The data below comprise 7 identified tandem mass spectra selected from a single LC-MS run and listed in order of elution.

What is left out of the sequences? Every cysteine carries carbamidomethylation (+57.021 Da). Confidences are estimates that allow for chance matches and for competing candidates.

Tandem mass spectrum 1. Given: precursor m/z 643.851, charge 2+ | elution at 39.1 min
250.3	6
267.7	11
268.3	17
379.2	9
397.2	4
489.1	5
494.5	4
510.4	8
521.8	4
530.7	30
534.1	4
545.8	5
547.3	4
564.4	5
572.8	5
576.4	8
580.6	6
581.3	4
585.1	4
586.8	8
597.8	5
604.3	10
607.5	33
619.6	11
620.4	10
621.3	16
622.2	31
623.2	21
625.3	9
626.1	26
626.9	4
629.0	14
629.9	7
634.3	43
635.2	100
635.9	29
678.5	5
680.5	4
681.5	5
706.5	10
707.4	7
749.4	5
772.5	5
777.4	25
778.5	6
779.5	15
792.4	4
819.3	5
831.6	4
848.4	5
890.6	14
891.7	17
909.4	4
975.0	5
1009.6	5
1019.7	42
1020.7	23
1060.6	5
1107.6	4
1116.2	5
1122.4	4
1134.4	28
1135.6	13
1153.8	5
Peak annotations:
y2 +DK(+6) 268.3
y3 +E 397.2
y4 +L 510.4
y5 +A 581.3
y6 +V 680.5
y9 +TVE 1009.6
b3 +R(+6)DT 379.2
b5 +VE 607.5
b6 +V 706.5
b7 +A 777.4
b8 +L 890.6
b9 +E 1019.7
y5-NH3 564.4
y10-NH3 1107.6
a6 678.5
precursor-H2O²⁺ 635.2
b7 iso1 778.5
b9 iso1 1020.7
Best hit: R(+6)DTVEVALEDK(+6) (confidence 99%)
Modifications: a heavy SILAC label on R1 and a heavy SILAC label on K11

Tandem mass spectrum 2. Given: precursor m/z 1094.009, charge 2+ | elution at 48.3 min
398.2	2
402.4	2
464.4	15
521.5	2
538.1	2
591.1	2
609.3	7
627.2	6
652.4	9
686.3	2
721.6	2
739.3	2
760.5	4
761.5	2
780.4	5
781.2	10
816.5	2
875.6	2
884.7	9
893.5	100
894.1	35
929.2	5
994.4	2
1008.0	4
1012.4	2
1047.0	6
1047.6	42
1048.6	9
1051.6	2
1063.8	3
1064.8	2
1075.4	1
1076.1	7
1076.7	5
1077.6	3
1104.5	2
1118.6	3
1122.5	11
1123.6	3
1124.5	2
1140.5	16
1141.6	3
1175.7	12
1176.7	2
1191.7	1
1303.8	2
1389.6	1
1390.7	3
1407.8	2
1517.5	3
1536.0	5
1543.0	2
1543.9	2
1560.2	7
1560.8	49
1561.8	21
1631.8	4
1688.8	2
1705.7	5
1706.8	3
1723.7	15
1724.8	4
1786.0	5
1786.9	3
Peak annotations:
y4 464.4
y6 +GM 652.4
y7 +Q 780.4
y8 +L 893.5
y10 +PG 1047.6
y11 +A 1118.6
y12 +G 1175.7
y13 +Q 1303.8
y16 +P(ox)GS 1560.8
y16²⁺ 781.2
y17 +A 1631.8
y17²⁺ 816.5
y18 +G 1688.8
y19 +P 1786.0
y20²⁺ +A 929.2
y22²⁺ +TG 1008.0
b8 627.2
b12 1012.4
b14 +GA 1140.5
b17 +PGL 1407.8
b20 +QGM 1723.7
y8-H2O 875.6
b8-H2O 609.3
b14-H2O 1122.5
b20-H2O 1705.7
y19-H2O²⁺ or b11 884.7
y10 iso1 1048.6
b14 iso1 1141.6
y12 iso1 1176.7
y16 iso1 1561.8
b20 iso1 1724.8
y19 iso1 1786.9
Best hit: GDTGAPGAP(ox)GSQGAPGLQGMPGER(+6) (confidence 99%)
Modifications: oxidation on P9 and a heavy SILAC label on R24

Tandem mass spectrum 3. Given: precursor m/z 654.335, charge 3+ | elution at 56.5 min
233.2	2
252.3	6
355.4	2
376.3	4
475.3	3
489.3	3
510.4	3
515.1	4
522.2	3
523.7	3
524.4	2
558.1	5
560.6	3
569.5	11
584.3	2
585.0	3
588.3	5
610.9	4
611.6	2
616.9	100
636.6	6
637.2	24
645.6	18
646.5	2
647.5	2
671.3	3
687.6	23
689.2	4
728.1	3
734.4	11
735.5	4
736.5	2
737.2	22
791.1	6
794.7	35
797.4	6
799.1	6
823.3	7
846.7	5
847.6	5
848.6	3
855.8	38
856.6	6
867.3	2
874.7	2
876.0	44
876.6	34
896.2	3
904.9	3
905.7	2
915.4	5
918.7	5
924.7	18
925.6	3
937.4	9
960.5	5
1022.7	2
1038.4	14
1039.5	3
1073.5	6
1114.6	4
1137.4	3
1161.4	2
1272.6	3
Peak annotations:
y2 +VK(+6) 252.3
y4 +EE 510.4
y6 +SH 734.4
y7 +L 847.6
y8 +A 918.7
y11 +PEQ 1272.6
y11²⁺ 637.2
y12²⁺ +T 687.6
y13²⁺ +V 737.2
y14²⁺ +D 794.7
y15²⁺ +Y 876.0
y16²⁺ +P 924.7
y16³⁺ 616.9
b4 489.3
b10 1114.6
b14²⁺ 791.1
b15²⁺ +E 855.8
b6-H2O 671.3
y6 iso1 735.5
y7 iso1 848.6
Best hit: LPYDVTPEQALSHEEVK(+6) (confidence 99%)
Modifications: a heavy SILAC label on K17

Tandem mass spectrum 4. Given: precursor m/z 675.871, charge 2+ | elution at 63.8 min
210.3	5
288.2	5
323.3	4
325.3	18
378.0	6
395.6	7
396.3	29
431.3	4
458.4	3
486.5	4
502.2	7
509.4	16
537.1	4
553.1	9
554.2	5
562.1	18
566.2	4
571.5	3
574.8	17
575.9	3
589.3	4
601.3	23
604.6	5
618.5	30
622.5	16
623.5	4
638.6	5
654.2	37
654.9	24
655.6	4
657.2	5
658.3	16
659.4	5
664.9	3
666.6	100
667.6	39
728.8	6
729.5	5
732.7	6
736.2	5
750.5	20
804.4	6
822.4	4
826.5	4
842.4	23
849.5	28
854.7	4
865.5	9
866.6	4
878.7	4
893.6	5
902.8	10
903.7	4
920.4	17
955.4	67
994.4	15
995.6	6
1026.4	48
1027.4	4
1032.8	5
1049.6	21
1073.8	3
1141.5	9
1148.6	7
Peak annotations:
y2 +GK(+6) 210.3
y3 +D 325.3
y4 +A 396.3
y5 +I 509.4
y6 +L 622.5
y7 +Q 750.5
y8 +V 849.5
y9 +A 920.4
y10 +E 1049.6
y11 +V 1148.6
y11²⁺ 574.8
b4 431.3
b5 +A 502.2
b6 +V 601.3
b7 +Q 729.5
b8 +L 842.4
b9 +I 955.4
b10 +A 1026.4
b11 +D 1141.5
precursor-H2O²⁺ 666.6
y6 iso1 623.5
b10 iso1 1027.4
Best hit: AMVEAVQLIADGK(+6) (confidence 99%)
Modifications: a heavy SILAC label on K13

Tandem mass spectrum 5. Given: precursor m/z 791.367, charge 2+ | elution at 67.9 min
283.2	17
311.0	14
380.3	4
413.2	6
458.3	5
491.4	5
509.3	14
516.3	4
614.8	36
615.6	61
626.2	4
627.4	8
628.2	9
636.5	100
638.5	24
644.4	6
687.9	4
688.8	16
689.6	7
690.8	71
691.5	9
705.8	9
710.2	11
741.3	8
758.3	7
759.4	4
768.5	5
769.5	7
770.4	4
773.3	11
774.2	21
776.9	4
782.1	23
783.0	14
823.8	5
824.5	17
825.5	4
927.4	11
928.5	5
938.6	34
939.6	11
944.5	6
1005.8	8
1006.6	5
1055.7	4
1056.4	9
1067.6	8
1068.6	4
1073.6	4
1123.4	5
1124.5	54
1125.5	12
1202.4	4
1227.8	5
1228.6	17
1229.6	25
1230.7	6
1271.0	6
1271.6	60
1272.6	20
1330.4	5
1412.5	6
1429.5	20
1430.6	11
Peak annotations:
y3 +QVK(+6) 380.3
y4 +E 509.3
y5 +E 638.5
y6 +W 824.5
y7 +N 938.6
y8 +E 1067.6
y9 +G 1124.5
y10 +F 1271.6
y10²⁺ 636.5
b2 +YF 311.0
b3 +F 458.3
b5 +GE 644.4
b6 +N 758.3
b7 +W 944.5
b8 +E 1073.6
b9 +E 1202.4
b10 +Q 1330.4
y4-H2O 491.4
b5-H2O 626.2
b6-NH3 741.3
b7-NH3 927.4
b8-NH3 1056.4
b11-NH3 1412.5
a2 283.2
b6 iso1 759.4
y6 iso1 825.5
b7-NH3 iso1 928.5
y7 iso1 939.6
y8 iso1 1068.6
y9 iso1 1125.5
y10 iso1 1272.6
Best hit: YFFGENWEEQVK(+6) (confidence 99%)
Modifications: a heavy SILAC label on K12

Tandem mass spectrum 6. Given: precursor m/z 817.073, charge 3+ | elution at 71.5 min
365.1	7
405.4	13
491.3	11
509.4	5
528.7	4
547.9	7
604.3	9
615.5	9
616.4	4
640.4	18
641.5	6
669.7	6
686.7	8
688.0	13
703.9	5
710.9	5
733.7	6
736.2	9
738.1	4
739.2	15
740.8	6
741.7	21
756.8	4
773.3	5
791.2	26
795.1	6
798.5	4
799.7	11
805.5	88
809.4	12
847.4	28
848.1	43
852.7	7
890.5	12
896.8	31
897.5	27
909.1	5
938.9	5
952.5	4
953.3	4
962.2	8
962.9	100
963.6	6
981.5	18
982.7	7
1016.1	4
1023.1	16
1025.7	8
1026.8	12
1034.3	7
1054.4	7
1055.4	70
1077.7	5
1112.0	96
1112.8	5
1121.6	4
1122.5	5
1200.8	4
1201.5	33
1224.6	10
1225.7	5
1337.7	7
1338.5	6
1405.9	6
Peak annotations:
y3 +SPR(+6) 365.1
y5 +SY 615.5
y7 +GH 809.4
y7²⁺ 405.4
y9 +GD 981.5
y9²⁺ 491.3
y10²⁺ +L 547.9
y11²⁺ +L 604.3
y14²⁺ +DEE 791.2
y15²⁺ +I 847.4
y16²⁺ +V 896.8
y17²⁺ +M 962.9
y18²⁺ +Q 1026.8
y19²⁺ +G 1055.4
y20²⁺ +L 1112.0
y20³⁺ 741.7
b6-NH3 640.4
b11-H2O 1224.6
b12-H2O 1337.7
y5 iso1 616.4
b6-NH3 iso1 641.5
b11-H2O iso1 1225.7
Best hit: QVLGQMVIDEELLGDGHSYSPR(+6) (confidence 99%)
Modifications: a heavy SILAC label on R22

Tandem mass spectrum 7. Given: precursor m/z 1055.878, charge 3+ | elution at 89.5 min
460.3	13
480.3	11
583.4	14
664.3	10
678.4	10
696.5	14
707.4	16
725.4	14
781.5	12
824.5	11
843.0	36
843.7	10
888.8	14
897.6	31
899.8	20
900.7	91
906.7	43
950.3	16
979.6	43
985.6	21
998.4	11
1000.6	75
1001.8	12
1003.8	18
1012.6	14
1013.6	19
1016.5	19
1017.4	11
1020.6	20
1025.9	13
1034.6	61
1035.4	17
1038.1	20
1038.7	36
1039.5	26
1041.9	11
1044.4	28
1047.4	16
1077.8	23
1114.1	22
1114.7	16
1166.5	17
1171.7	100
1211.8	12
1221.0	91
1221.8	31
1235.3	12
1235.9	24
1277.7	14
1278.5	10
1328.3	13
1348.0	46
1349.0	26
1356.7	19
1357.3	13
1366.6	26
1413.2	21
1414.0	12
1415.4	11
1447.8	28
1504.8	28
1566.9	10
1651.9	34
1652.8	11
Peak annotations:
y16²⁺ 843.0
y17²⁺ +D 900.7
y18²⁺ +V 950.3
y19²⁺ +T 1000.6
y21²⁺ +NL 1114.1
y22²⁺ +D 1171.7
y23²⁺ +V 1221.0
y24²⁺ +L 1277.7
y25²⁺ +T 1328.3
y26²⁺ +G 1356.7
y27²⁺ +L 1413.2
b7 725.4
b8 +V 824.5
b11 +DNL 1166.5
b13 +TV 1366.6
b7-H2O 707.4
Best hit: VIQLGTLVDNLTVDPATGDILAGCHPNPMK(+6) (confidence 90%)
Modifications: a heavy SILAC label on K30

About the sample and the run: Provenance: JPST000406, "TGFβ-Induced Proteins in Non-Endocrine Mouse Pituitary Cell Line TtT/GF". Sample: Mus musculus. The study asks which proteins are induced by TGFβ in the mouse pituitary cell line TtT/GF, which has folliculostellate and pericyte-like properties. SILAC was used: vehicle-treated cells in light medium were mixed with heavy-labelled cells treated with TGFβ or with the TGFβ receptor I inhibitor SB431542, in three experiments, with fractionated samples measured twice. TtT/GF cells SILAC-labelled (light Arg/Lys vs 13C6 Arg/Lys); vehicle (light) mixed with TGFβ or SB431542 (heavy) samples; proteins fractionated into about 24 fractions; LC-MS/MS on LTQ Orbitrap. The sample: strain: TtT/GF; material: cultured cells; silac mix: vehicle (light) and TGFβ (heavy); fraction: fraction 3. Digestion protease: trypsin. Spectra from LTQ Orbitrap. Low-resolution MS/MS; allow 0.5 m/z on fragment masses.